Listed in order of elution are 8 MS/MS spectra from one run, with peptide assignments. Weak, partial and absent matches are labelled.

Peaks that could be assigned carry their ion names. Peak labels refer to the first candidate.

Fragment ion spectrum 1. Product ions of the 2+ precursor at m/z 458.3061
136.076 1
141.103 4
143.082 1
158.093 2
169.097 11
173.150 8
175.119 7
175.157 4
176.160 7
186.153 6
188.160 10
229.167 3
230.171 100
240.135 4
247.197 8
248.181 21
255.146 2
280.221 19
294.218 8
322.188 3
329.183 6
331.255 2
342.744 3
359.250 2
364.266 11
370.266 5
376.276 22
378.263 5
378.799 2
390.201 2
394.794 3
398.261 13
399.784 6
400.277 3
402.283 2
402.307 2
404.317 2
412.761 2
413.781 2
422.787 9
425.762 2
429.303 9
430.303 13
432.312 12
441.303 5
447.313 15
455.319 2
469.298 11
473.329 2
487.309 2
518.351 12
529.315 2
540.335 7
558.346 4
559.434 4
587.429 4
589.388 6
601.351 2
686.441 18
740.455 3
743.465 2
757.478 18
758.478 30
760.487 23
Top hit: no peptide assigned

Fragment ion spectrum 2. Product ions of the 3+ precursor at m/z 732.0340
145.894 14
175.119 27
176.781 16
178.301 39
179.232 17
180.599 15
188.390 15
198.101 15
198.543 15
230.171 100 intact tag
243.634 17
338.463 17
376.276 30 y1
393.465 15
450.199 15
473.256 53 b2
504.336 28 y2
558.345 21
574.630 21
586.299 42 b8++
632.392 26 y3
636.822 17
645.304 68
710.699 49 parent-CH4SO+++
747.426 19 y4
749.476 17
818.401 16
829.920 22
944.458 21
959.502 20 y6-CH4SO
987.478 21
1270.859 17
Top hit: [+229.1629]-QDAQDRLDEM[+15.9949]DQQK[+229.1629] (90%)
Monoisotopic mass: 2193.0738 Da
Matched intensity: 44%
Taxon: Mus musculus

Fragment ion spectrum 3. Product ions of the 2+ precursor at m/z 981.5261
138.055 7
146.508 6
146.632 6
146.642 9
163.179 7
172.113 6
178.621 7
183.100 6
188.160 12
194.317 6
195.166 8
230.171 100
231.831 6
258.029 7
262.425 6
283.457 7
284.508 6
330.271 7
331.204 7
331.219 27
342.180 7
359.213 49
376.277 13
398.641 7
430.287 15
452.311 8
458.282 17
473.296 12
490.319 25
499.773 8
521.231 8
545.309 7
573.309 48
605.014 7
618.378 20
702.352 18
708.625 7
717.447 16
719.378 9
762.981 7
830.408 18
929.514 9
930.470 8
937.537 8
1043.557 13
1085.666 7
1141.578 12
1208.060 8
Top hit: not identified

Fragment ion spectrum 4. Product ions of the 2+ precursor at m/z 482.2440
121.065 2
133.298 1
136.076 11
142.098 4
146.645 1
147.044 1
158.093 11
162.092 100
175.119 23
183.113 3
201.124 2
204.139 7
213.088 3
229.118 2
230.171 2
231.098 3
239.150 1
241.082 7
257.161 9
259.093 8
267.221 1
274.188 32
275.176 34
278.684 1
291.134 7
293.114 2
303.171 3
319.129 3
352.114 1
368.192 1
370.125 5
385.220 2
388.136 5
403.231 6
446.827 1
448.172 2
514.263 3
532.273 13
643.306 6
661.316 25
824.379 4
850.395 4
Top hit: unknown

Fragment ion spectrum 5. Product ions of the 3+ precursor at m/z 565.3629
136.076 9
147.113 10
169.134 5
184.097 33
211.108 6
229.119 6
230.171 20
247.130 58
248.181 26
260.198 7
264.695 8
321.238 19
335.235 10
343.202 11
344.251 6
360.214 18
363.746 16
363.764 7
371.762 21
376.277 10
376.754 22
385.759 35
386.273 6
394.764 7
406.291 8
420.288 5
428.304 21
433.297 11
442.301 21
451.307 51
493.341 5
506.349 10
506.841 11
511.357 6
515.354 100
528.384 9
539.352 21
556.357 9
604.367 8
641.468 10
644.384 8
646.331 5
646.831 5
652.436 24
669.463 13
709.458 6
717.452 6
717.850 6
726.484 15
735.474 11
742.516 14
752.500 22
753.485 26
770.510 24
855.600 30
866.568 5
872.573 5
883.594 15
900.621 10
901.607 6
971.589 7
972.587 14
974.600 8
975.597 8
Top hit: no peptide assigned

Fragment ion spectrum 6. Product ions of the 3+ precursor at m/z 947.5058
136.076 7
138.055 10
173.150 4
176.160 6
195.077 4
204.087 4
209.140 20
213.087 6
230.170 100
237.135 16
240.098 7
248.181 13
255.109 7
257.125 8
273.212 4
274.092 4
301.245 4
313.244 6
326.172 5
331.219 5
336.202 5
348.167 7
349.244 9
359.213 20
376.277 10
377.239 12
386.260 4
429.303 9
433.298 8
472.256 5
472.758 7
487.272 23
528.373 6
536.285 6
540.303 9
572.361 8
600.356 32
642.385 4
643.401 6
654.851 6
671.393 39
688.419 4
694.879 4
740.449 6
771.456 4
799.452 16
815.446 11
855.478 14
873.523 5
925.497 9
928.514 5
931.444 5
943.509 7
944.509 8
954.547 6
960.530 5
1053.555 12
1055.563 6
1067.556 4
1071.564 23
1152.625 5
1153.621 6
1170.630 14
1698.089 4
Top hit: none found

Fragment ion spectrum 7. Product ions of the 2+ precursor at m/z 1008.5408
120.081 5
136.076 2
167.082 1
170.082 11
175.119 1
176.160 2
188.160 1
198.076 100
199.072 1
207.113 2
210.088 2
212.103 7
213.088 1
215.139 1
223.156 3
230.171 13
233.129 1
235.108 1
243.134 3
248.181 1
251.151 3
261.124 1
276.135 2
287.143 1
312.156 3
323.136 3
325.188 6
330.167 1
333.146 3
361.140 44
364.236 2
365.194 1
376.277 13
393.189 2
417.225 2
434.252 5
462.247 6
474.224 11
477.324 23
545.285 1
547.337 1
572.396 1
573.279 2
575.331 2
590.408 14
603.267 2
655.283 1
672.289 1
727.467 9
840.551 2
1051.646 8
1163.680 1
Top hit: no peptide assigned

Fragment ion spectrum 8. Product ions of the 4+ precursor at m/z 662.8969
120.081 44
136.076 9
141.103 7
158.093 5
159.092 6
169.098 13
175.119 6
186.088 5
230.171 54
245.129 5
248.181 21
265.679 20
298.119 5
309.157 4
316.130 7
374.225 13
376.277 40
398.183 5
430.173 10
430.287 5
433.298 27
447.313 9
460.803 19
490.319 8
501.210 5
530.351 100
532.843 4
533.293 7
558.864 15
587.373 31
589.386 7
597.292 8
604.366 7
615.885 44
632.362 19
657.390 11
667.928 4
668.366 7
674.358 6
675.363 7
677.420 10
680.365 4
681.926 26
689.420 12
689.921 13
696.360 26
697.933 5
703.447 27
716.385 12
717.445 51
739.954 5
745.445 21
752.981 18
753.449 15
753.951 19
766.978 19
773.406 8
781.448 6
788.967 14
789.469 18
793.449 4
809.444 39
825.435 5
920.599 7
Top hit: none found

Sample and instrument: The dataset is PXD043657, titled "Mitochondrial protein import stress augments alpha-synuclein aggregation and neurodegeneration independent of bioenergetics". This sample is of Mus musculus origin. Recorded for this sample: material: spinal cord, Triton X-100 insoluble fraction; extract: 0.5% Triton X-100 insoluble fraction. Protein digestion was performed with trypsin. Spectra were acquired on Orbitrap Fusion Lumos.